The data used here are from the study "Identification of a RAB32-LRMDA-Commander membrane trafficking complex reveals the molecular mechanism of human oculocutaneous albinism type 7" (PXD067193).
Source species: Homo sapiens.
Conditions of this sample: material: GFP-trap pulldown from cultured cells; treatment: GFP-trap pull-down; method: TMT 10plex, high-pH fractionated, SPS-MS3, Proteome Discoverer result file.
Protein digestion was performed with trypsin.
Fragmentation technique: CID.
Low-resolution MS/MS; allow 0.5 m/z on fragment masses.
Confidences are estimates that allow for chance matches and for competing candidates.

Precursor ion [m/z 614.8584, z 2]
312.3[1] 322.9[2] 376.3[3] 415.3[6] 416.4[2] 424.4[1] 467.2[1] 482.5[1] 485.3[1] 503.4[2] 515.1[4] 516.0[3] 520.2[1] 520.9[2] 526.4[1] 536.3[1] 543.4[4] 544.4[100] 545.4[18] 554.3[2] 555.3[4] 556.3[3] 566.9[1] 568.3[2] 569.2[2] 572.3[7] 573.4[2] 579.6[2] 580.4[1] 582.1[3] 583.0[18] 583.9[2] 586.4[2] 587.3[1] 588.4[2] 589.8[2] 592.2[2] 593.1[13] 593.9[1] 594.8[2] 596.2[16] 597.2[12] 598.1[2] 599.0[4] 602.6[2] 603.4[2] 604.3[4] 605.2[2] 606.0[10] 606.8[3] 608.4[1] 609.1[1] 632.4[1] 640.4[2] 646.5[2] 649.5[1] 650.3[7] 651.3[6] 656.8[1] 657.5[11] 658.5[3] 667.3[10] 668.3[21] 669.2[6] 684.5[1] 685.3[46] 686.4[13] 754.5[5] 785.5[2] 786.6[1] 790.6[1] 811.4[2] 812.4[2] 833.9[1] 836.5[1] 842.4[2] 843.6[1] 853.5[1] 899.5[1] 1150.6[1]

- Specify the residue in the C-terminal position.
  Lysine, i.e. K.

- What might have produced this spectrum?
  {"VTENQIPAK[+229.1629]": 0.99}

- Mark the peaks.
  y1 at 376.3, y3 at 544.4, y4 at 657.5, y5 at 785.5, b5 at 572.3, b6 at 685.3, b5-H2O at 554.3, b5-NH3 at 555.3, b6-H2O at 667.3, b6-NH3 at 668.3, a7 at 754.5, p-H2O^2 at 606.0, y3 13C at 545.4, b5 13C at 573.4, y4 13C at 658.5, b6-NH3 13C at 669.2, b6 13C at 686.4, y5 13C at 786.6

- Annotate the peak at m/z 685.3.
  The peak at m/z 685.3 comes from b6, that is, the first 6 residues (VTENQI), charge 1+.

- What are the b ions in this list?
  b5 and b6.